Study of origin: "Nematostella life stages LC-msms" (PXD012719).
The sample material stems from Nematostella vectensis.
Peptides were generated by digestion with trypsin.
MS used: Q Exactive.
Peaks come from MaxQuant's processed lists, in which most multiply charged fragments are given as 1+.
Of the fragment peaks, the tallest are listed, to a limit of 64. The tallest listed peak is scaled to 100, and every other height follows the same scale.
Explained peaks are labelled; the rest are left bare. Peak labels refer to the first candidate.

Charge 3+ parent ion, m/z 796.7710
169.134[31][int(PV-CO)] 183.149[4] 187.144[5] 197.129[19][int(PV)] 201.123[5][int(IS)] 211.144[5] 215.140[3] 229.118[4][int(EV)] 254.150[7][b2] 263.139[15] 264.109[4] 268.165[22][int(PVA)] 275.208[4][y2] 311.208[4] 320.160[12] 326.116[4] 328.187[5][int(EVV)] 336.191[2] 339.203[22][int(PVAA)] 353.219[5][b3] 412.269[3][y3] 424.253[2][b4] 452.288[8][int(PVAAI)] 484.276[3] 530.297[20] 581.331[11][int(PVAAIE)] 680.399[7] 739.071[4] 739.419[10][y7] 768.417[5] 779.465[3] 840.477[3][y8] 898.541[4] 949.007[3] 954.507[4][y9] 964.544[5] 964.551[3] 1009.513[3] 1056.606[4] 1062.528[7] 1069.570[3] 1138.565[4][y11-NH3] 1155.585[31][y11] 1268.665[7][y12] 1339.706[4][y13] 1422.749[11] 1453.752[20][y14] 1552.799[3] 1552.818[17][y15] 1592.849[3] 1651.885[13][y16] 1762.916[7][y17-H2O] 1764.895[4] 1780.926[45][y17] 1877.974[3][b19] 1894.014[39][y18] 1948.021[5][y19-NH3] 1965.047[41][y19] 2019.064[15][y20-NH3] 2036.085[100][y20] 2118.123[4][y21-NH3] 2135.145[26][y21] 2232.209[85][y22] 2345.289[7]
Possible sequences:
1) [Carbamyl]-IPVAAIEVVNAISNNTGGNVHKK (prob. 60%)
2) another sequence or form (prob. 40%)